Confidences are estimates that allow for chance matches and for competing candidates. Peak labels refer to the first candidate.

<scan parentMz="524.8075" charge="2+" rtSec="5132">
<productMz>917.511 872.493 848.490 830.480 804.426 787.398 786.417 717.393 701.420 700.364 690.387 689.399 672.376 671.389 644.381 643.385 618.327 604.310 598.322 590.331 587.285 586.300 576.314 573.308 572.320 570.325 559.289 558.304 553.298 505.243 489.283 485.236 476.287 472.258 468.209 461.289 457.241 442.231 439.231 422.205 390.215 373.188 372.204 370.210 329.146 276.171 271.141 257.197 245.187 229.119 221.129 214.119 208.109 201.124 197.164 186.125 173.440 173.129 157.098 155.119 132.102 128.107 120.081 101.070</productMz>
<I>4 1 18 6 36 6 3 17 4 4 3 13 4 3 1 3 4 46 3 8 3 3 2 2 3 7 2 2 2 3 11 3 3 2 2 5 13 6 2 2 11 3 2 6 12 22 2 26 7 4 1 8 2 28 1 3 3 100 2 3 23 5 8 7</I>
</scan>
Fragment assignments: y1 +L 132.102; y2 +L 245.187; y6 701.420; y7 +F 848.490; b2 +TV 201.124; b4 +FK 476.287; b5 +N 590.331; b6 +V 689.399; b7 +D 804.426; b8 +L 917.511; y7-H2O 830.480; b5-H2O 572.320; b5-NH3 573.308; b6-H2O 671.389; b6-NH3 672.376; b7-H2O 786.417; b7-NH3 787.398; a2 173.129; int NV-CO 186.125; int NV 214.119; int DL 229.119; int FK 276.171; int NVD 329.146; int FKN 390.215; int NVDL 442.231; int KNVD 457.241; int VFKN 489.283; imm. F 120.081
Putative IDs:
- TVFKNVDLL, 0.99
Chemical formula: C49H81N11O14 | Calculated monoisotopic mass: 1047.5964 Da | Error: +3.8 ppm | Intensity explained: 66% | Protein match: Nucleosome assembly protein 1-like 1 (NAP1L1, P55209) | Protein positions: 173-181 | Organism: Homo sapiens | Residues the ladder does not order: T1-V2

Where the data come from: The sample was sourced from Homo sapiens. The peptides were not produced by a protease digestion step. Instrument | Orbitrap Fusion.